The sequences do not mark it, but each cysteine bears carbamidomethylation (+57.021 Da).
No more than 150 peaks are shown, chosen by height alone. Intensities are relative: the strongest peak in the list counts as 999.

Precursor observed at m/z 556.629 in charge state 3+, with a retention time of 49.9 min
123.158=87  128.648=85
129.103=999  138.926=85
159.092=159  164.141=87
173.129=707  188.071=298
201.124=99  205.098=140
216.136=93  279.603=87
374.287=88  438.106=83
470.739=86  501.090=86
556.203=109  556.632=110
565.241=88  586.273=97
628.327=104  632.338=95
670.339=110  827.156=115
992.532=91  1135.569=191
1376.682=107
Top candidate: TVKQYTREEISKW (0.90)
Molecular formula: C75H118N20O23 | Share of listed intensity explained: 34% | Cleavages seen: 4 of 12 | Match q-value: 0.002 | Measured neutral mass: 1666.865 Da | Stretches of unproven order: T1-V2, Q4-E9, I10-K12
Matched peaks: 159.09: W immonium, 173.13: a2, 201.12: b2, 205.10: y1, 556.63: p 3+, 670.34: y10 2+, 1135.57: b9

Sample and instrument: The sample is from Trichoplusia ni. The sample: strain: High Five cells; material: purified recombinant human UBR4/KCMF1/CALM1 complex with copurified insect proteins; extract: HisTrap affinity and size-exclusion purification. The protein sample was treated with Asp-N for digestion. These are HCD spectra acquired on Orbitrap Exploris 480.